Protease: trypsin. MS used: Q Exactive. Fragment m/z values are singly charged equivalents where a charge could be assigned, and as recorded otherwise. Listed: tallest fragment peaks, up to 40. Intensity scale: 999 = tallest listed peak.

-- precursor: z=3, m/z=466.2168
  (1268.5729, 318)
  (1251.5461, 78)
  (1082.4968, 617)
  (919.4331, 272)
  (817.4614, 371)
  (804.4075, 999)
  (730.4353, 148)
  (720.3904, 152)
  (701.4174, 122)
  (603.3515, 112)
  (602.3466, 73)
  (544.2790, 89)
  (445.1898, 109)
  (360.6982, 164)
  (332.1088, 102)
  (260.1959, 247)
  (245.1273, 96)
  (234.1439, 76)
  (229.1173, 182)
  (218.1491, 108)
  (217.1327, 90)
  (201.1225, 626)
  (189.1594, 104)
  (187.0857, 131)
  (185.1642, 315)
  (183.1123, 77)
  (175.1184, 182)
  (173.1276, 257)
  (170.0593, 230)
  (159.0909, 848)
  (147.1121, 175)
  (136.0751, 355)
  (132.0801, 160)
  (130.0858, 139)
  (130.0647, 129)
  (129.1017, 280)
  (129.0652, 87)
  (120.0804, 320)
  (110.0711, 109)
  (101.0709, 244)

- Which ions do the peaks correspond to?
  175.1184 y1 +R; 804.4075 y6; 919.4331 y7 +D; 1082.4968 y8 +Y; 1268.5729 y9 +W; 129.0652 b2 +GA; 544.2790 y4-NH3; 1251.5461 y9-NH3; 101.0709 a2; 136.0751 imm Y; 159.0909 imm W

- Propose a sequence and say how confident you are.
  GAWYDGWETRR, 99%

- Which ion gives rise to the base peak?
  That's y6 at m/z 804.4075, in other words the last 6 residues (GWETRR), charge 1+.

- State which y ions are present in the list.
  y1, y6, y7, y8 and y9.

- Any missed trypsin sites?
  Missed sites: 1, after R10.

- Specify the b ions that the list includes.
  b2.